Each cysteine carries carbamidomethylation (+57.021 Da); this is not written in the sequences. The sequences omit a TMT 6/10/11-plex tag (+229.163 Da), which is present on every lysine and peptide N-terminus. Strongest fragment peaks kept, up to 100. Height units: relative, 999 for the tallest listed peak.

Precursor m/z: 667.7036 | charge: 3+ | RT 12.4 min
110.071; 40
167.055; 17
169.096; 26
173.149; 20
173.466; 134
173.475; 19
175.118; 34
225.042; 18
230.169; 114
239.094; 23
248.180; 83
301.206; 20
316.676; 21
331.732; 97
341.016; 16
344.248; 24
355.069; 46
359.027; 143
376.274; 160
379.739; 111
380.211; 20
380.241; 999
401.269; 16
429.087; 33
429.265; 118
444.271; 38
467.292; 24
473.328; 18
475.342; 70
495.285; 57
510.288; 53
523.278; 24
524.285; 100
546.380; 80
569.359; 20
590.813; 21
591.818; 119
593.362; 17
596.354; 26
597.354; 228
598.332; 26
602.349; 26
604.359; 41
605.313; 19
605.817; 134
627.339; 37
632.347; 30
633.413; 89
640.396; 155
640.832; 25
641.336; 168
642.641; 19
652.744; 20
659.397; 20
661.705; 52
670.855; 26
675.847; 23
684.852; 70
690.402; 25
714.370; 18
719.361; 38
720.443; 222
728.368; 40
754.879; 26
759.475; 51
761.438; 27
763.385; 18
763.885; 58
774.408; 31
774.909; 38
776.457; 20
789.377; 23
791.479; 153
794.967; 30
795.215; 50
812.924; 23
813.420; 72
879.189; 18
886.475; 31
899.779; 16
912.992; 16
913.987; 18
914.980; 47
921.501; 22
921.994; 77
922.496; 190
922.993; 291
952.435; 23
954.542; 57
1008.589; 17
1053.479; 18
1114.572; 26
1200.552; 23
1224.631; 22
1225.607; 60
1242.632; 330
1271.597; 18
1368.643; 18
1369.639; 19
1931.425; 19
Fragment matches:
376.274,y1 +K
475.342,y2 +V
546.380,y3 +A
633.413,y4 +S
720.443,y5 +S
791.479,y6 +A
954.542,y7 +Y
1114.572,y8 +C
1242.632,y9 +Q
759.475,b3 +KGD
380.241,b3(2+)
444.271,b4(2+) +Q
524.285,b5(2+) +C
605.817,b6(2+) +Y
641.336,b7(2+) +A
684.852,b8(2+) +S
728.368,b9(2+) +S
763.885,b10(2+) +A
813.420,b11(2+) +V
1224.631,y9-H2O
1225.607,y9-NH3
675.847,b8-H2O(2+)
719.361,b9-H2O(2+)
754.879,b10-H2O(2+)
661.705,p-H2O(3+)
230.169,tag ion
Peptide: KGDQCYASSAVK (prob. 0.99)
Matched intensity: 50% | Backbone bonds with an ion: 9 of 11 | From protein: Plasma membrane ATPase (CTHT_0008510, G0S027) | Taxon: Chaetomium thermophilum | Measured neutral mass: 2000.089 Da | Residues the ladder does not order: K1-D3

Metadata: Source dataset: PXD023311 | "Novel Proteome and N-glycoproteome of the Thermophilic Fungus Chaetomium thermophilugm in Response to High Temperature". The sample was obtained from Thermochaetoides thermophila. Experimental condition: strain: CGMCC 3.17990; material: mycelium; medium: CCM medium; time: 3 days growth; temperature: 30, 50 and 55 °C mixed in one TMT set; fraction: 11. Proteins were cut into peptides with trypsin. The mass spectrometer used was Q Exactive Plus, with HCD as the fragmentation method.